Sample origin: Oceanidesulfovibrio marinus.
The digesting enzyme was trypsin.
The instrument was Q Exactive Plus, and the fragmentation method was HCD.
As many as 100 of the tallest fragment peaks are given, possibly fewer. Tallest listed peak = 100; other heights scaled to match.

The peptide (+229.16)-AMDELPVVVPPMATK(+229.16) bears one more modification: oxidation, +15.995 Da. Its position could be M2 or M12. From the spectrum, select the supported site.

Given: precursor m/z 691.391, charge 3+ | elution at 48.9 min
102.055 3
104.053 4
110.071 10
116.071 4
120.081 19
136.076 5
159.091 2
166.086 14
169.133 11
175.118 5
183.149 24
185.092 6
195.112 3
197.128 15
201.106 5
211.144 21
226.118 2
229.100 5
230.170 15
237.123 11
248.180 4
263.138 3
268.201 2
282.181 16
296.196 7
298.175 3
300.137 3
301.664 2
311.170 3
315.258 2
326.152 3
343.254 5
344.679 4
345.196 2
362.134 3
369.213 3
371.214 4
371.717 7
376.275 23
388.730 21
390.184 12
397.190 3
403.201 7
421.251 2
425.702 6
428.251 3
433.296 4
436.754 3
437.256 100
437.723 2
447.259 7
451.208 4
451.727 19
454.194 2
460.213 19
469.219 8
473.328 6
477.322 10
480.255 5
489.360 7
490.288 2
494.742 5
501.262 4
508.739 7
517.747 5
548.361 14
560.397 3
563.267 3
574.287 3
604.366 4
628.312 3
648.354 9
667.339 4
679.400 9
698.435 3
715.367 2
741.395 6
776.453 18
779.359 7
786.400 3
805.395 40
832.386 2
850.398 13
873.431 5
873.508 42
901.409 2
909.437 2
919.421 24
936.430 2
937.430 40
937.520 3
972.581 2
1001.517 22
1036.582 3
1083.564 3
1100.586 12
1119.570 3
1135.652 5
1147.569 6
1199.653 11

Agreement with y6++ at 437.256, b5 at 805.395 and y6 at 873.508 is found for M2 but not for M12. Modification site M2, peptide (+229.16)-AM(+15.99)DELPVVVPPMATK(+229.16).

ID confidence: secure
Fragment assignments: 376.275 y1, 477.322 y2, 548.361 y3, 679.400 y4, 776.453 y5, 388.730 y5++, 873.508 y6, 437.256 y6++, 972.581 y7, 563.267 b3, 805.395 b5, 1001.517 b7, 1100.586 b8, 1199.653 b9, 428.251 y6-H2O++, 628.312 b4-CH4SO, 741.395 b5-CH4SO, 937.520 b7-CH4SO, 1135.652 b9-CH4SO, 1036.582 precursor++, 296.196 internal-PVV, 300.137 internal-PMA, 326.152 internal-PPM, 397.190 internal-PPMA, 102.055 immonium E, 104.053 immonium M, 230.170 tag ion